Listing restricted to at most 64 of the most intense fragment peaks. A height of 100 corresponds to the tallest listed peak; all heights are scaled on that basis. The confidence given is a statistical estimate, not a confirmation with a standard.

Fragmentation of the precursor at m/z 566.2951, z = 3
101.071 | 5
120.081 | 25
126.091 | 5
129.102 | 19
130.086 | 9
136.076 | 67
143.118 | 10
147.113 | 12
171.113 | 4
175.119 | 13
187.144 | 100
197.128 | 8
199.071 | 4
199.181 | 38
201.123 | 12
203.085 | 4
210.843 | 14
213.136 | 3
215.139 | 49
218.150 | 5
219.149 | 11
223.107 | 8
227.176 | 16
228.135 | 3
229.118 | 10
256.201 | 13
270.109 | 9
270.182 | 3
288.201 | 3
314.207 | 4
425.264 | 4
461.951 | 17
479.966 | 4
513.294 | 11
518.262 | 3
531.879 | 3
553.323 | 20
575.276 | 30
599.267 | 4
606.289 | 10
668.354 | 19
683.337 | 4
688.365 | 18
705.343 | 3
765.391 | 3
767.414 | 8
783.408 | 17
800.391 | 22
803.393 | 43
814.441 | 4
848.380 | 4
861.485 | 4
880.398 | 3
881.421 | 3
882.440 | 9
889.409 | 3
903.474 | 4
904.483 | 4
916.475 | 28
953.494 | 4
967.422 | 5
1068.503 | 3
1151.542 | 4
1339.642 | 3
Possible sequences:
1. IIIM(cam)TDADVDGAHIR (very low, 15%)
2. (cam)-IIIMTDADVDGAHIR (very low, 15%)
Positional isomers that this scan does not fully resolve.
Neutral mass: 1695.863 Da
Marked peaks for the leading candidate: 175.119 y1; 288.201 y2; 425.264 y3; 213.136 y3 2+; 553.323 y5; 668.354 y6; 767.414 y7; 882.440 y8; 953.494 y9; 1068.503 y10; 227.176 b2; 705.343 b13 2+; 1151.542 y11-H2O; 199.181 a2

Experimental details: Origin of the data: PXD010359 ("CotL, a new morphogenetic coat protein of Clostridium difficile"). Taxon: Clostridioides difficile 630. Conditions of this sample: strain: 630; material: spores; extract: total spore proteins, urea 8 M. Proteins were cut into peptides with trypsin. Recorded with HCD fragmentation (instrument: Q Exactive HF).